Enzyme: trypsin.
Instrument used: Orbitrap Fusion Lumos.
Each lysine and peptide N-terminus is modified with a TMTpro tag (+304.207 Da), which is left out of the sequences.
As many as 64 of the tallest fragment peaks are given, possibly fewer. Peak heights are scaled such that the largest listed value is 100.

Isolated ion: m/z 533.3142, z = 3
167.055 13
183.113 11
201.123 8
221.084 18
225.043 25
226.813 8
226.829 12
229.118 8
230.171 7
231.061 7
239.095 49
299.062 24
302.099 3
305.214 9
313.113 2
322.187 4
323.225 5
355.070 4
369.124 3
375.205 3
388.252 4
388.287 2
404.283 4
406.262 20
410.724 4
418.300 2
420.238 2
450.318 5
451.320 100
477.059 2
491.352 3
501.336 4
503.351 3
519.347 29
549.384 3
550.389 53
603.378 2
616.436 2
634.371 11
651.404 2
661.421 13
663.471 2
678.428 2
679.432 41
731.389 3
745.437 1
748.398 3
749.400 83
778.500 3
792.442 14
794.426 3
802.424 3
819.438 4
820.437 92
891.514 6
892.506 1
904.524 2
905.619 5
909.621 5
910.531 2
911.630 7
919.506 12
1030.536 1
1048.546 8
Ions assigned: y1 +K = 451.320; y2 +V = 550.389; y3 +E = 679.432; y4 +V = 778.500; b1 +T = 406.262; b2 +L = 519.347; b3 +N[Deamidated] = 634.371; b4 +D = 749.400; b5 +A = 820.437; b6 +V = 919.506; b7 +E = 1048.546; y3-18 = 661.421; b2-18 = 501.336; b4-18 = 731.389; b5-18 = 802.424; b7-18 = 1030.536; a2 = 491.352; a5 = 792.442; a6 = 891.514; int LN[Deamidated]-28 = 201.123; int LN[Deamidated] = 229.118; int N[Deamidated]D = 231.061; int N[Deamidated]DA = 302.099; tag ion = 305.214
Candidate peptides:
- TLN[Deamidated]DAVEVK [99%]
Molecular formula: C58[13C]14H122N12[15N]4O23; Calculated mass: 1596.9220 Da; Explained intensity: 67%; Bond coverage: 8 of 8; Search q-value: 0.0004; Precursor neutral mass: 1596.921 Da